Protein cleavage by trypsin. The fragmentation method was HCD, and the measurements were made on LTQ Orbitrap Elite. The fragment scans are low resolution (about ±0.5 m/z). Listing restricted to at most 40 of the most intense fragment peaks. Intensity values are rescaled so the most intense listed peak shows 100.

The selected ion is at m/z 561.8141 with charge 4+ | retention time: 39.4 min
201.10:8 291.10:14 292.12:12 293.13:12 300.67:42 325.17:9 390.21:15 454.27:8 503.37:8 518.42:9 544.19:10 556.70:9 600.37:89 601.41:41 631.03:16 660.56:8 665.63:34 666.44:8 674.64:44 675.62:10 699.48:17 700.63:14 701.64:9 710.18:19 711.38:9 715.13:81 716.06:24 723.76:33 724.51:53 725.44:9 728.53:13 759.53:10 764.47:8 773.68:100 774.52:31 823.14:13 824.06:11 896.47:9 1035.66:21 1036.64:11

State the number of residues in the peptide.
It has 21 residues.

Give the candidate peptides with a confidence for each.
EATRDIVLHPGASVVVPINEK, probability 99%

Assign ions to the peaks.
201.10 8 b_2
291.10 14 ?
292.12 12 ?
293.13 12 ?
300.67 42 y_5²⁺
325.17 9 ?
390.21 15 y_3
454.27 8 ?
503.37 8 y_4
518.42 9 b_9²⁺
544.19 10 ?
556.70 9 ?
600.37 89 y_5
601.41 41 y_5+i
631.03 16 b_12²⁺
660.56 8 ?
665.63 34 ?
666.44 8 ?
674.64 44 b_13²⁺
675.62 10 ?
699.48 17 y_6
700.63 14 ?
701.64 9 ?
710.18 19 ?
711.38 9 ?
715.13 81 b_14-H2O²⁺
716.06 24 ?
723.76 33 b_14²⁺
724.51 53 ?
725.44 9 ?
728.53 13 ?
759.53 10 ?
764.47 8 b_15-H2O²⁺
773.68 100 b_15²⁺
774.52 31 ?
823.14 13 b_16²⁺
824.06 11 ?
896.47 9 ?
1035.66 21 b_9
1036.64 11 b_9+i

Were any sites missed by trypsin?
1, located after R4.